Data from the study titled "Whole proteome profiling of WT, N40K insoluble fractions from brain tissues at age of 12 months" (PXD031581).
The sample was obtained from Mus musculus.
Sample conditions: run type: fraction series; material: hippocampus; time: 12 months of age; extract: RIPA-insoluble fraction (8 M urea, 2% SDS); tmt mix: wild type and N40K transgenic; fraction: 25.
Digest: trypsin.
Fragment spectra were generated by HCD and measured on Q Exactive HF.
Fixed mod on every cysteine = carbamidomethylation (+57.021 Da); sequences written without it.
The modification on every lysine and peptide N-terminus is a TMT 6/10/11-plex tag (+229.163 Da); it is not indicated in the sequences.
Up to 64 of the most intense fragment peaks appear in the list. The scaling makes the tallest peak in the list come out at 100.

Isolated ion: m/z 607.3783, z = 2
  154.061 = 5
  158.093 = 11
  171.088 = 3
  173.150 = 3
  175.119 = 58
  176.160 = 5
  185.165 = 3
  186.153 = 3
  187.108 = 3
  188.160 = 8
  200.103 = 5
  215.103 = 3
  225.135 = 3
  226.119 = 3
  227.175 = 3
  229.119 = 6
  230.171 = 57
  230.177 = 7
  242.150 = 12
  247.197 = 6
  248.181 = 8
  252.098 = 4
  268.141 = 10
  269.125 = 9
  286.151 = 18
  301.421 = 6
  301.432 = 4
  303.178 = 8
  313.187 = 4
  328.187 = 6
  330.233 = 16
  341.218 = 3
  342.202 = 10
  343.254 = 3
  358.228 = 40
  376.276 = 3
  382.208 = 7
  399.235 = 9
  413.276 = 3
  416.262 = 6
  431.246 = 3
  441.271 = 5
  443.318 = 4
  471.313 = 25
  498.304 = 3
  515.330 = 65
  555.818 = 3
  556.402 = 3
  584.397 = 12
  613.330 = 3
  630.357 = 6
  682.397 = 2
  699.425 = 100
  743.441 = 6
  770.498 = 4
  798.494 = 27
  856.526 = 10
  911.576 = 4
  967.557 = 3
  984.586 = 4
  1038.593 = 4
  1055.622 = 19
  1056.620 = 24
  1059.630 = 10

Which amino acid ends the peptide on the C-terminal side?
Arginine (R).

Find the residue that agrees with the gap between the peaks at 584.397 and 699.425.
Peak-to-peak difference 115.028; matches aspartate (D), residue mass 115.027.

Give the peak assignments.
699.425 is b4, 515.330 is y4, 175.119 is y1, 230.171 is intact tag, 358.228 is b1, 798.494 is b5, 471.313 is b2, 286.151 is y2-NH3, 330.233 is a1, 584.397 is b3, 242.150 is int(LQ), 158.093 is y1-NH3, 342.202 is int(LLD), 856.526 is y7, 399.235 is y3-NH3, 303.178 is y2, 743.441 is y6, 328.187 is int(LDV), 416.262 is y3, 630.357 is y5, 229.119 is int(LD), 441.271 is int(LLDV), 443.318 is a2, 911.576 is b6, 770.498 is a5, 498.304 is y4-NH3, 215.103 is int(DV), 341.218 is int(VLQ), 187.108 is int(DV-CO), 227.175 is int(LL), 613.330 is y5-NH3, 556.402 is a3, 682.397 is b4-NH3

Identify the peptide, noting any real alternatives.
QLLDVLQR (99%)

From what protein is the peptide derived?
Diacylglycerol lipase-alpha (Dagla, Q6WQJ1), residues 540 to 547.

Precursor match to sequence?
Compared with the calculated m/z (607.3769), the error amounts to +2.3 ppm.

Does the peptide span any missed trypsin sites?
Zero missed sites.

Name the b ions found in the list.
b1, b2, b3, b4, b5 and b6.